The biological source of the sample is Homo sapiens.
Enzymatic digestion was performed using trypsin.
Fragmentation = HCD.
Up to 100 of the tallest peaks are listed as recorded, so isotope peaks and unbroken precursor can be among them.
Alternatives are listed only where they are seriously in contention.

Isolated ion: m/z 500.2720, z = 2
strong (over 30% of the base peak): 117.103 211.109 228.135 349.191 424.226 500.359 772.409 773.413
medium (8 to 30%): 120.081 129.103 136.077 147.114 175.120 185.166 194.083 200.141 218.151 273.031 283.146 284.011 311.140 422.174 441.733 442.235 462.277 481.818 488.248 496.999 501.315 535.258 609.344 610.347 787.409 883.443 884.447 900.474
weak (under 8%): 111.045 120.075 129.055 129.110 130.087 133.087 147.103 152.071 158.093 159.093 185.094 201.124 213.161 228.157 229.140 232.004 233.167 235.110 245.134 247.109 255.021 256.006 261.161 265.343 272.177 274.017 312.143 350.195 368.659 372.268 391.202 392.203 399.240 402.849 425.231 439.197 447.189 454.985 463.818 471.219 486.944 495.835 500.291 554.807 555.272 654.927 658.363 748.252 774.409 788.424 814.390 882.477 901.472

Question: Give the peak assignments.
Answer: y1 at 147.114, y2 at 218.151, y3 at 349.191, y4 at 462.277, y5 at 609.344, y6 at 772.409, y7 at 900.474, b2 at 228.135, b3 at 391.202, y1-H2O at 129.103, y1-NH3 at 130.087, y2-NH3 at 201.124, y7-NH3 at 883.443, b2-NH3 at 211.109, a2 at 200.141, internal FL-CO at 233.167, internal LM at 245.134, internal FL at 261.161, internal YF-CO at 283.146, internal YF at 311.140, internal FLM at 392.203, internal YFL at 424.226, internal QYF at 439.197, F immonium at 120.081, Y immonium at 136.077, b2 13C at 229.140, internal YF 13C at 312.143, y3 13C at 350.195, internal YFL 13C at 425.231, y5 13C at 610.347, y6 13C at 773.413, y7-NH3 13C at 884.447, y7 13C at 901.472

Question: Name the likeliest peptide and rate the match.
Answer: VQYFLMAK
P(correct): 99%

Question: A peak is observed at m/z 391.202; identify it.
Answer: The ion b3 accounts for m/z 391.202: the first 3 residues (VQY), charge 1+.